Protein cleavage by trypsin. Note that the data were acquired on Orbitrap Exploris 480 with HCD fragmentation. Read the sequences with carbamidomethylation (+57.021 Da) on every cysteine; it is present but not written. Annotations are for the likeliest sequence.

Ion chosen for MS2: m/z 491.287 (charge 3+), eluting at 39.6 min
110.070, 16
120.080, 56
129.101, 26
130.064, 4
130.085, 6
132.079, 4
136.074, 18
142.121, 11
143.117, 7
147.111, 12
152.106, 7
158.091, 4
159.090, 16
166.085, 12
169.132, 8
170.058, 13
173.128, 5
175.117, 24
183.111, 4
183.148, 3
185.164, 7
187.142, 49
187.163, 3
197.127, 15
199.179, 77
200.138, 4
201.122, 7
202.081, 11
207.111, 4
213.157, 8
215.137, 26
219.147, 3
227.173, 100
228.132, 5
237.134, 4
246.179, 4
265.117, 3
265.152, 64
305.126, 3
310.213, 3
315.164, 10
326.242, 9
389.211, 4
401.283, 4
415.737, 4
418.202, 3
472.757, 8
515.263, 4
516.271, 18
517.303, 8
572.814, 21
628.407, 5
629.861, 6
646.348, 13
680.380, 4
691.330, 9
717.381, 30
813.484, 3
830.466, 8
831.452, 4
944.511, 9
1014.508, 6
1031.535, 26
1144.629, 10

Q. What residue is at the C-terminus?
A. R = arginine.

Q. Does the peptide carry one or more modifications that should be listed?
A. No reportable modification.

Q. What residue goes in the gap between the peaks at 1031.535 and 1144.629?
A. The spacing comes out at 113.094. That corresponds to leucine or isoleucine (L/I), residue mass 113.084.

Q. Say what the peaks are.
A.
m/z 175.117: y1 +R
m/z 389.211: y3 +VD
m/z 517.303: y4 +K
m/z 646.348: y5 +E
m/z 717.381: y6 +A
m/z 830.466: y7 +L
m/z 415.737: y7^2
m/z 944.511: y8 +N
m/z 472.757: y8^2
m/z 1031.535: y9 +S
m/z 516.271: y9^2
m/z 1144.629: y10 +L
m/z 572.814: y10^2
m/z 215.137: b2 +LT
m/z 158.091: y1-17
m/z 315.164: y5-17^2
m/z 1014.508: y9-17
m/z 197.127: b2-18
m/z 310.213: b3-18
m/z 187.142: a2

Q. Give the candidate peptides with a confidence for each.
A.
#1 LTILSNLAEKVDR (near certain, 99%)

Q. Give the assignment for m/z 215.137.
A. m/z 215.137 represents b2, namely the first 2 residues (LT), charge 1+.

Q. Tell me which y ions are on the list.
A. y1, y3, y4, y5, y6, y7, y8, y9 and y10.

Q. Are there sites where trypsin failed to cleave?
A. 1 missed, following K10.